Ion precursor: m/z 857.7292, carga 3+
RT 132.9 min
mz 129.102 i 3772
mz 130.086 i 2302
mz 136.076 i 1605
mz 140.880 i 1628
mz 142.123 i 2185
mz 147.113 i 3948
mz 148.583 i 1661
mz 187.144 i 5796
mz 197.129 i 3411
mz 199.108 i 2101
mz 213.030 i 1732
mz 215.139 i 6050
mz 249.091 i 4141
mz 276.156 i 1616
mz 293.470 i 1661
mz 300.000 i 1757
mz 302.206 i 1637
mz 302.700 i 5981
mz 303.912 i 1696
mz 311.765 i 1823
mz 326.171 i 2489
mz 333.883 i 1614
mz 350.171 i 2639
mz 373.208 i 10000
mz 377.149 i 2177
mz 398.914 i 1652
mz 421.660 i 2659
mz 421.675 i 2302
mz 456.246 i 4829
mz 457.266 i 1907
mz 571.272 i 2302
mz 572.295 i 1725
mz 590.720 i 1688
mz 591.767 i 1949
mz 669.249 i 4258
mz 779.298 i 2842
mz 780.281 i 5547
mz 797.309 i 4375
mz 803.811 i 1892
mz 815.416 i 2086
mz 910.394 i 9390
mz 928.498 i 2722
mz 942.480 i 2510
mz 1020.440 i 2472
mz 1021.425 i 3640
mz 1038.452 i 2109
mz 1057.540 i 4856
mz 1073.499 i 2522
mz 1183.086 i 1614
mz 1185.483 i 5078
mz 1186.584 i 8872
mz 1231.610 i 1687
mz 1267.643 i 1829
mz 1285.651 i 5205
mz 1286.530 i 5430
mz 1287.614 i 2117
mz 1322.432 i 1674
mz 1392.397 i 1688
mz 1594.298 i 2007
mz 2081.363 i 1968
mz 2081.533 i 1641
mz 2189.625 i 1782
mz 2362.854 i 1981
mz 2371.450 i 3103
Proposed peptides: {"ITELDKDLEEVTM(+15.99)QLQDT(+79.97)PEK": "secure, 99%"}
Modifications: oxidation on M13 and phosphorylation on T18
Formula: C105H176N25O45PS
Precursor mass error: -2.1 ppm
Bonds covered: 16 of 20
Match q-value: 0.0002
From protein: Gamma-aminobutyric acid type B receptor subunit 2 (GABBR2, O75899)
Position in protein: 802-822
Residues the ladder does not order: I1-T2, E3-L4, K6-D7, D17-T18
Fragment matches:
mz 129.102 i 3772 assignment y1-18
mz 130.086 i 2302 assignment y1-17
mz 136.076 i 1605 assignment ?
mz 140.880 i 1628 assignment ?
mz 142.123 i 2185 assignment ?
mz 147.113 i 3948 assignment y1
mz 148.583 i 1661 assignment ?
mz 187.144 i 5796 assignment a2
mz 197.129 i 3411 assignment b2-18
mz 199.108 i 2101 assignment ?
mz 213.030 i 1732 assignment ?
mz 215.139 i 6050 assignment b2
mz 249.091 i 4141 assignment internal-TM(+15.99)
mz 276.156 i 1616 assignment y2
mz 293.470 i 1661 assignment ?
mz 300.000 i 1757 assignment ?
mz 302.206 i 1637 assignment ?
mz 302.700 i 5981 assignment ?
mz 303.912 i 1696 assignment ?
mz 311.765 i 1823 assignment ?
mz 326.171 i 2489 assignment b3-18
mz 333.883 i 1614 assignment ?
mz 350.171 i 2639 assignment y6-98^2
mz 373.208 i 10000 assignment y3
mz 377.149 i 2177 assignment internal-TM(+15.99)Q
mz 398.914 i 1652 assignment ?
mz 421.660 i 2659 assignment ?
mz 421.675 i 2302 assignment ?
mz 456.246 i 4829 assignment y4-98
mz 457.266 i 1907 assignment b4
mz 571.272 i 2302 assignment y5-98
mz 572.295 i 1725 assignment b5
mz 590.720 i 1688 assignment ?
mz 591.767 i 1949 assignment ?
mz 669.249 i 4258 assignment y5
mz 779.298 i 2842 assignment y6-18
mz 780.281 i 5547 assignment y6-17
mz 797.309 i 4375 assignment y6
mz 803.811 i 1892 assignment ?
mz 815.416 i 2086 assignment b7
mz 910.394 i 9390 assignment y7
mz 928.498 i 2722 assignment b8
mz 942.480 i 2510 assignment ?
mz 1020.440 i 2472 assignment y8-18
mz 1021.425 i 3640 assignment y8-17
mz 1038.452 i 2109 assignment y8
mz 1057.540 i 4856 assignment b9
mz 1073.499 i 2522 assignment ?
mz 1183.086 i 1614 assignment ?
mz 1185.483 i 5078 assignment y9
mz 1186.584 i 8872 assignment b10
mz 1231.610 i 1687 assignment ?
mz 1267.643 i 1829 assignment b11-18
mz 1285.651 i 5205 assignment b11
mz 1286.530 i 5430 assignment y10
mz 1287.614 i 2117 assignment y11-98
mz 1322.432 i 1674 assignment ?
mz 1392.397 i 1688 assignment ?
mz 1594.298 i 2007 assignment ?
mz 2081.363 i 1968 assignment ?
mz 2081.533 i 1641 assignment ?
mz 2189.625 i 1782 assignment ?
mz 2362.854 i 1981 assignment ?
mz 2371.450 i 3103 assignment ?

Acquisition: The sample originates from Homo sapiens. The sample: material: brain tissue, CA1 field of hippocampus; clinical group: Alzheimer's disease (Braak stage III-IV); extract: Fe(III)-IMAC phosphopeptide enrichment. enzyme=trypsin. Instrument: Q Exactive HF; fragmentation: HCD.